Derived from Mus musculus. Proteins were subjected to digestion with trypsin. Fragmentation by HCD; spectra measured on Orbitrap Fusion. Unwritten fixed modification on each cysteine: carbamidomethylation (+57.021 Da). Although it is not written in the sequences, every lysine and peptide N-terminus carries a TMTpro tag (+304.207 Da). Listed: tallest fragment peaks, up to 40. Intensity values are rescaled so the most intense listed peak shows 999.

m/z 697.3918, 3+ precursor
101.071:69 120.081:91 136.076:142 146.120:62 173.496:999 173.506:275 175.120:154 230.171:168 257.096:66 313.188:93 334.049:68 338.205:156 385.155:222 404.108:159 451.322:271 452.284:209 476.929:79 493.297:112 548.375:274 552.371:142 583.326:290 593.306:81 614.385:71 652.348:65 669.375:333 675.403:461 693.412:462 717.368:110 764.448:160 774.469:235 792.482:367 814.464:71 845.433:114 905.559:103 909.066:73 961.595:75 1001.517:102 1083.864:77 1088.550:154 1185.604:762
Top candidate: STLSVIPSGVQWIQDR (prob. 99%)
Molecular formula: C87[13C]7H153N23[15N]2O28; Monoisotopic mass: 2089.1492 Da; Intensity explained: 41%; From protein: Sulfide:quinone oxidoreductase, mitochondrial (Sqor, Q9R112); Neutral mass: 2089.154 Da; Residues whose order the peaks leave open: S1-T2, L3-S4, G9-V10, W12-D15
Fragment ions: {"101.07": "Imm-Q", "175.12": "y1", "493.30": "b2", "593.31": "y10^2", "675.40": "b4-H2O", "693.41": "b4", "717.37": "y5", "774.47": "b5-H2O", "792.48": "b5", "845.43": "y6", "905.56": "b6", "1001.52": "y8", "1088.55": "y9", "1185.60": "y10"}